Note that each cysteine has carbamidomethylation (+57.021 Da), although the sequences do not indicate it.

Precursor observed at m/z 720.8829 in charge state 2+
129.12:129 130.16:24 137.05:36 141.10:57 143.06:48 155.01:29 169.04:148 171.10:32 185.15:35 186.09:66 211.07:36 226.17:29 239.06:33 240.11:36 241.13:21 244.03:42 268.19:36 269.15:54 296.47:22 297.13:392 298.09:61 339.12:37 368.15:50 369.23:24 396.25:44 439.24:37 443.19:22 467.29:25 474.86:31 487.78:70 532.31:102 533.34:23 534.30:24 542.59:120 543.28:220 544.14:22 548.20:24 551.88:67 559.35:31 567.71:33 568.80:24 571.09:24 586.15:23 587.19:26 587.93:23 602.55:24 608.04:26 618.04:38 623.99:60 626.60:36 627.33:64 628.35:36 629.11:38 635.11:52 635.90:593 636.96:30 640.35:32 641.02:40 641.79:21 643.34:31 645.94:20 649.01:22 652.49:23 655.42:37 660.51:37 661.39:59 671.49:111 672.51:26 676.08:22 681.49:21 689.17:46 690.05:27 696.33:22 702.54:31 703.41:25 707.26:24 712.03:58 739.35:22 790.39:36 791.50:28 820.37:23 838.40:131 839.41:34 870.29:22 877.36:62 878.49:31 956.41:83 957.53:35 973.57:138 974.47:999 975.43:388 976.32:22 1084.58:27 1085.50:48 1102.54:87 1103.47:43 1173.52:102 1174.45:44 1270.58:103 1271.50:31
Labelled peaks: y1-H2O = 137.05; a2 = 143.06; y1 = 155.01; b2 = 171.10; a3 = 240.11; b3 = 268.19; b4 = 339.12; b5 = 467.29; y5 = 532.31; y5 isotope = 533.34; y12^2 = 635.90; y6-H2O = 643.34; y6 = 661.39; y13^2 = 671.49; y7 = 790.39; y8 = 877.36; y8 isotope = 878.49; y9-H2O = 956.41; y9 = 974.47; y9 isotope = 975.43; y10-H2O = 1084.58; y10-NH3 = 1085.50; y10 = 1102.54; y11 = 1173.52; y11 isotope = 1174.45; y12 = 1270.58; y12 isotope = 1271.50
Likeliest peptide: VAPAQPSEEGPGR[+10.0083]K[+8.0142] - confident
Modified residues: a heavy SILAC label on R13 and a heavy SILAC label on K14
Chemical formula: C48[13C]12H99N13[15N]6O21
Theoretical neutral mass: 1439.7488 Da
Intensity explained: 48%
Taxon: Homo sapiens
Precursor neutral mass: 1439.751 Da
Order not fixed by the main ion series: G10-R13

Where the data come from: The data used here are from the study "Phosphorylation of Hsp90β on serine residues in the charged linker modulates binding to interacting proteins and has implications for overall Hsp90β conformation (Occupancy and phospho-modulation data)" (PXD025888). This sample is of Homo sapiens origin. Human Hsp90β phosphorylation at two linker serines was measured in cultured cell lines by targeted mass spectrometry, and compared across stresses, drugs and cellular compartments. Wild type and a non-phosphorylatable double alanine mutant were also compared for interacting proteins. These spectra were measured on Orbitrap Fusion. Fragments were measured at unit resolution, so match them within 0.5 m/z.